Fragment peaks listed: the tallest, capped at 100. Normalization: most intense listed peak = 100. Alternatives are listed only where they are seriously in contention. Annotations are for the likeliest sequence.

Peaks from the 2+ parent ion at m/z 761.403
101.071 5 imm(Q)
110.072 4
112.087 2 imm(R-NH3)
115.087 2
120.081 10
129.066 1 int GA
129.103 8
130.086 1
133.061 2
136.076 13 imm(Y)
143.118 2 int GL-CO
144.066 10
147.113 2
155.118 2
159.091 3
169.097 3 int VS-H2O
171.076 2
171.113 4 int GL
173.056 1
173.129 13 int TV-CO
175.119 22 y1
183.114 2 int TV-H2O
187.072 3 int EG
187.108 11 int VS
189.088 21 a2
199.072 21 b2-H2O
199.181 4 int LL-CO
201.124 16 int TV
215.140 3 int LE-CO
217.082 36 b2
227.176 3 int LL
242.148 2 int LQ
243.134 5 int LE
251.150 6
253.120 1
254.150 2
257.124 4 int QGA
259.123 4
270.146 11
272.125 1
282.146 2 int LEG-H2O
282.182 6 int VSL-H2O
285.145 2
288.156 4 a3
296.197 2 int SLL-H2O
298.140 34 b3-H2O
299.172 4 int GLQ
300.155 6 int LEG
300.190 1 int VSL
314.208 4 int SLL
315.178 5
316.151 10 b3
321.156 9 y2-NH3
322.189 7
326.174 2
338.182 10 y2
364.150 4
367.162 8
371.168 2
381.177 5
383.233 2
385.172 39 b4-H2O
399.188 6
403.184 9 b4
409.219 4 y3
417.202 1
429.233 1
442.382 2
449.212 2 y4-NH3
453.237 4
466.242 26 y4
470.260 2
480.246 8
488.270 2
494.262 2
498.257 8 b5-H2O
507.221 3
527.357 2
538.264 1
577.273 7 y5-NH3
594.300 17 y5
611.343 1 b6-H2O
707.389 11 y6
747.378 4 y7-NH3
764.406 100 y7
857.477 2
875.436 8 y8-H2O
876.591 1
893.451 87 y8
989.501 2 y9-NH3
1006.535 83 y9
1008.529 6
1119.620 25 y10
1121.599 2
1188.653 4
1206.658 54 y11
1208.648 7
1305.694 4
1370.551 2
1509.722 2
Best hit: DTVSLLEGLQGAYR
Probability correct: 99%
Next best: -
Modifications: none
Chemical formula: C66H108N18O23
Backbone bonds with an ion: 12 of 13
From protein: Do family serine endopeptidase (FUT82_02860, A0A0B7GXS8)
Residues: 52-65
Order taken from the database: D1-T2

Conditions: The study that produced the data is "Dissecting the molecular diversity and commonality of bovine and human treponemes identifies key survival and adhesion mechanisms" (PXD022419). Recorded for this sample: material: cell pellet. enzyme=trypsin. Tandem mass spectra were obtained on Q Exactive.